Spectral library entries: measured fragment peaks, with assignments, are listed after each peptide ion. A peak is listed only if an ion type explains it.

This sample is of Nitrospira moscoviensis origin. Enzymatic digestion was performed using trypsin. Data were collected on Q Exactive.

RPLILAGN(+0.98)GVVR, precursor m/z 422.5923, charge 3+
158.092 22 y1-NH3
175.118 99 y1
273.155 17 y5(2+)
274.186 23 y2
367.243 47 b3
430.276 58 y4
452.330 31 a4
480.328 100 b4
593.408 54 b5
602.323 71 y6
664.441 17 b6
673.352 23 y7
How sure: very strong

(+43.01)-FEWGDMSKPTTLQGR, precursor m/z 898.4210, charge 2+
158.091 4 y1-NH3
159.091 51 imm. W
163.086 21 a1
175.118 22 y1
191.081 26 b1
216.133 9 int. SK
232.139 7 y2
300.155 3 int. PTT
320.124 16 b2
347.173 4 int. MSK
359.134 21 int. WGD
360.196 10 y3
473.281 4 y4
488.177 5 int. EWGD
506.200 4 b3
574.330 5 y5
675.375 5 y6
730.349 3 y13-NH3(2+)
738.859 13 y13(2+)
755.406 5 y7-NH3
772.427 100 y7
803.385 6 y14(2+)
900.523 15 y8
987.555 21 y9
1118.587 17 y10
1233.631 9 y11
1290.642 24 y12
1476.723 7 y13
How sure: strong